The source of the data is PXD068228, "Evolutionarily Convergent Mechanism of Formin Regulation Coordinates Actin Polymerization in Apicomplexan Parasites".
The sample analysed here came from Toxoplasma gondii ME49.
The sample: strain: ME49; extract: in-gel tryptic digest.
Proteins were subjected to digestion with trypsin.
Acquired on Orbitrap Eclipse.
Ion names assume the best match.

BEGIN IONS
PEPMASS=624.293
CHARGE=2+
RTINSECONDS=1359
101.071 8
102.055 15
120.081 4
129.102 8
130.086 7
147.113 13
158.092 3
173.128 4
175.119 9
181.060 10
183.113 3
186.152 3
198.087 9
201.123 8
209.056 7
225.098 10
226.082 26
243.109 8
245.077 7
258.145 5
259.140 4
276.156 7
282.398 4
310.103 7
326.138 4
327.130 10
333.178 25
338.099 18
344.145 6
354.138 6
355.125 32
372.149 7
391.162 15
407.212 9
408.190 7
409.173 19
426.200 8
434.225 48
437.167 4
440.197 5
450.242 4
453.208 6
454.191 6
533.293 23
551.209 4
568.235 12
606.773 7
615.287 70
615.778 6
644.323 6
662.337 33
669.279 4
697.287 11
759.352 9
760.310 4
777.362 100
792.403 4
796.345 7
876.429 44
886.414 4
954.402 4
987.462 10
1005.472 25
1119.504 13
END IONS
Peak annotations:
- y7, 777.362
- prec-18^2+, 615.287
- y4, 434.225
- y8, 876.429
- y6, 662.337
- b3-17, 355.125
- b2-17, 226.082
- y9, 1005.472
- y3, 333.178
- y5, 533.293
- imm E, 102.055
- y1, 147.113
- y10, 1119.504
- b5-18, 568.235
- b6-18, 697.287
- y9-18, 987.462
- b2-18, 225.098
- y7-18, 759.352
- y1-18, 129.102
- internal-VT, 201.123
- a1, 101.071
- b2, 243.109
- b7-18, 796.345
- b3, 372.149
- y1-17, 130.086
- internal-DE, 245.077
- y2, 276.156
- b3-18, 354.138
- prec-17^2+, 615.778
- b4-17, 454.191
- y6-18, 644.323
- internal-EVD, 344.145
- b4-18, 453.208
- y2-18, 258.145
- internal-VT-28, 173.128
- internal-VT-18, 183.113
Suggested sequence: QNEVDEVTGEK - confident
PTMs: none; Monoisotopic mass: 1246.5677 Da; Explained intensity: 77%; Cleavages seen: 10 of 10; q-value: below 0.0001; Source protein: Minor histocompatibility antigen h13, putative (TGME49_237150, S8GDV7); Species: Toxoplasma gondii; Measured neutral mass: 1246.571 Da